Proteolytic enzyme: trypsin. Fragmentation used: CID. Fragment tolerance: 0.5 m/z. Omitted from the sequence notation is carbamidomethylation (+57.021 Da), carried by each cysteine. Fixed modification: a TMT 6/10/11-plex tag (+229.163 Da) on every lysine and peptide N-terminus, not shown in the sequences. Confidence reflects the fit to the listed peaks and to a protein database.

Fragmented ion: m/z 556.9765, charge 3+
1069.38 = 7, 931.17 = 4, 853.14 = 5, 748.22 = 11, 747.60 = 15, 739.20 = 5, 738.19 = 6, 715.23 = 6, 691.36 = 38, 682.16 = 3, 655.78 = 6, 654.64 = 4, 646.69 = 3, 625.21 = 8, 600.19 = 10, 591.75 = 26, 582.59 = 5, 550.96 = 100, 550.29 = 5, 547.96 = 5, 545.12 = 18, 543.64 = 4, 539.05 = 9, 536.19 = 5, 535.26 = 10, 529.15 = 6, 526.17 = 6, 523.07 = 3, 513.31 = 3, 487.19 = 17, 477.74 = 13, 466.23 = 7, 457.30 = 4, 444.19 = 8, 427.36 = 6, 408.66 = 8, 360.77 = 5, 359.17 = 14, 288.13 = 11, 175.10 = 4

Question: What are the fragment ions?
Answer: y1 at 175.10; y2 at 288.13; y3 at 359.17; y7^2 at 408.66; y8^2 at 466.23; b6^2 at 477.74; y4 at 487.19; b7-H2O^2 at 526.17; b7^2 at 535.26; precursor-H2O^3 at 550.96; b8^2 at 591.75; y5 at 600.19; b3 at 625.21; b9^2 at 655.78; b10^2 at 691.36; y6 at 715.23; b4 at 738.19; b11^2 at 747.60; b7 at 1069.38

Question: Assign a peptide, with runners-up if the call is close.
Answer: FFTLDTDLQALR
ID confidence: 99%

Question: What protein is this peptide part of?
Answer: Inactive phospholipase C-like protein 1 (Plcl1, Q3USB7), residues 135 to 146.

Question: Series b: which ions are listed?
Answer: b3, b4, b6, b7, b8, b9, b10 and b11.

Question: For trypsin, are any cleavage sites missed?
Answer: Missed cleavages: none.